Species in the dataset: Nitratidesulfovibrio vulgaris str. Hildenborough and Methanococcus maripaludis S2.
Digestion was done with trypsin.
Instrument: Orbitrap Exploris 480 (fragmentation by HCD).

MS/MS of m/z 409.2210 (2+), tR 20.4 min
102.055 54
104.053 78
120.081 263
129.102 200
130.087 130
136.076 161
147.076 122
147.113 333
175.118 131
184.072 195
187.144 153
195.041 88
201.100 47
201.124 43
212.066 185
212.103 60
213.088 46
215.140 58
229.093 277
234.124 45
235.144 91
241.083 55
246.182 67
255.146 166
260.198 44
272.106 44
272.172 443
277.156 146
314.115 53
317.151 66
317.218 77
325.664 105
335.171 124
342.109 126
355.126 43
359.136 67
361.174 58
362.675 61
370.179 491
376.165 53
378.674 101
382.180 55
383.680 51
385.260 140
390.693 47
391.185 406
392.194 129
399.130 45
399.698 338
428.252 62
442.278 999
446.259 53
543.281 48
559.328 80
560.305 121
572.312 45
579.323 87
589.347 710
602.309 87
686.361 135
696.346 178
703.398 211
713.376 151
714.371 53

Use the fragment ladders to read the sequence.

The 2+ precursor at m/z 409.2210 corresponds to a neutral mass of 816.427 Da.

With water plus a proton (19.018) as the starting point, the y ladder from the C-terminus reads:
y1 175.118: +156.100 = R
y2 272.172: +97.054 = P
y3 385.260: +113.088 = L/I
y4 442.278: +57.018 = G
y5 589.347: +147.069 = F
y6 703.398: +114.051 = N
Remaining mass between the last y ion and MH+: 114.04 = N

From the N-terminus, the b series, with one proton (1.007) as its origin:
b2 229.093: +228.086 = possibly M + P, or N + N
b3 376.165: +147.072 = F

We match the spectrum to NNFGLPR, calculated mass 816.424 Da. Note that the steps do not separate L from I.

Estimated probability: 99%
What each peak is: 120.08 [F immonium], 175.12 [y1+], 201.10 [a2+], 212.07 [b2-NH3+], 229.09 [b2+], 255.15 [y2-NH3+], 272.17 [y2+], 359.14 [b3-NH3+], 376.17 [b3+], 385.26 [y3+], 442.28 [y4+], 572.31 [y5-NH3+], 589.35 [y5+], 686.36 [y6-NH3+], 703.40 [y6+]